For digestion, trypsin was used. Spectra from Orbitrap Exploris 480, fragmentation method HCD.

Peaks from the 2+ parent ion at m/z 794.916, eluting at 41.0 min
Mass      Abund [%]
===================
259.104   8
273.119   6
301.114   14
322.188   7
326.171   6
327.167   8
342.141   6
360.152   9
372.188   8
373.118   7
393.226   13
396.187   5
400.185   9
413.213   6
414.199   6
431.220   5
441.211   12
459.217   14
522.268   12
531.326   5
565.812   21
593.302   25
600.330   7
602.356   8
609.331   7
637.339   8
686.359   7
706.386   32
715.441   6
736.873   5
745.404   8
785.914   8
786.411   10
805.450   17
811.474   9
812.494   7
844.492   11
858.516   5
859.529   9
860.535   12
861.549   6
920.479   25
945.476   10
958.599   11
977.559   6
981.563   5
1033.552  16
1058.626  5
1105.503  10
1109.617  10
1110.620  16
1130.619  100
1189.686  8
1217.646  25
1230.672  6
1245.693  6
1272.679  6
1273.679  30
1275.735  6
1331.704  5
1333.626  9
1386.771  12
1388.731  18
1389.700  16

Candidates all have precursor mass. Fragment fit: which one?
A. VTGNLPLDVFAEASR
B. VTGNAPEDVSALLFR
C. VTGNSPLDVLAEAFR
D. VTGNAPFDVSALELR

C fits best. b and y ions matched to peaks: 5 for A, 6 for B, 16 for C and 5 for D.

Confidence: fairly confident, 90%
Annotated peaks: 259.104 (int(GNS)), 273.119 (int(TGN)), 322.188 (y2), 326.171 (int(PLD)), 360.152 (int(TGNS)), 372.188 (b4), 393.226 (y3), 441.211 (b5-H2O), 459.217 (b5), 522.268 (y4), 565.812 (y10++), 593.302 (y5), 600.330 (y11-H2O++), 609.331 (y11++), 686.359 (y13-NH3++), 706.386 (y6), 736.873 (y14-NH3++), 785.914 (prec-H2O++), 786.411 (prec-NH3++), 805.450 (y7), 920.479 (y8), 1033.552 (y9), 1130.619 (y10), 1217.646 (y11), 1331.704 (y12), 1388.731 (y13)